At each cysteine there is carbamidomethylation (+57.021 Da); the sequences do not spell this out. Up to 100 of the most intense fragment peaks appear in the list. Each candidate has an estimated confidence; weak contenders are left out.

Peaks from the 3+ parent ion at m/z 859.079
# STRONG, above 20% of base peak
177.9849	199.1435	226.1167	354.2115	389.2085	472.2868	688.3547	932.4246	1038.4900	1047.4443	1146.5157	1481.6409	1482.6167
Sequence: VVEGDPQKLQGYDVDEDGEIVDR
Chance of being right: 90%
Next best: -
Molecular formula: C109H171N29O43
Explained intensity: 87%
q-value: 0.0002
From protein: DUF6987 domain-containing protein (ASPBRDRAFT_130294, A0A1L9UDQ2)
Location: 558-580
Measured neutral mass: 2574.215 Da
Order not fixed by the main ion series: E3-D5, P6-Q10, G11-D13, E16-D17, G18-I20, V21-R23
Peak labels: 389.2085 is y_3 +VDR, 688.3547 is y_6 +GEI, 932.4246 is y_8 +ED, 1047.4443 is y_9 +D, 1146.5157 is y_10 +V, 1481.6409 is y_13 +GYD, 1038.4900 is y_18(2+), 199.1435 is b_2 +VV, 226.1167 is int PQ, 354.2115 is int PQK

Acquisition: The sample comes from Aspergillus brasiliensis CBS 101740. Sample details: strain: CBS 101740; material: conidia; treatment: pulsed light; dose: 1.24 J/cm2. Cleavage enzyme: trypsin. Instrument used: Q Exactive HF.